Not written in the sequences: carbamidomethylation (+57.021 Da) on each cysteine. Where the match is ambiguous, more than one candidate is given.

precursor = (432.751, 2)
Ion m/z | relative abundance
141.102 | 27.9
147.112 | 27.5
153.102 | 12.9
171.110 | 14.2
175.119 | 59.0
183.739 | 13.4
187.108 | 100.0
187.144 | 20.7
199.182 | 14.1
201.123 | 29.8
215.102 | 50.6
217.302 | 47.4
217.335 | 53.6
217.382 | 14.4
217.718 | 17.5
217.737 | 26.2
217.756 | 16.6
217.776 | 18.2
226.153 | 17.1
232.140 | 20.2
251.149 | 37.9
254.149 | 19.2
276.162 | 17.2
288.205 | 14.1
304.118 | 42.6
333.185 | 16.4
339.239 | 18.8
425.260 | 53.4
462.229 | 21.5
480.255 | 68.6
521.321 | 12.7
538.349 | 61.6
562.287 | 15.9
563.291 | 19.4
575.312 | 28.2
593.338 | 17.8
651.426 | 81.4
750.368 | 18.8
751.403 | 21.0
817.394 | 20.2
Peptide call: LGTIFGTR (99%)
Matched intensity: 20%
Bond coverage: 7 of 7
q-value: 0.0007
Neutral mass: 863.487 Da
Residues whose order the peaks leave open: none
Peak identities: 153.102 b2-H2O, 171.110 b2, 175.119 y1, 254.149 b3-H2O, 276.162 y2, 333.185 y3, 480.255 y4, 593.338 y5, 751.403 y7

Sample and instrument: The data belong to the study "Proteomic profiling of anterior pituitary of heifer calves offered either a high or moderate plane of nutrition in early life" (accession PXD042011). Sample origin: Bos taurus. Sample details: material: anterior pituitary; time: 21 weeks of age. The digestion used trypsin. Mass spectrometer Q Exactive HF, fragmentation HCD.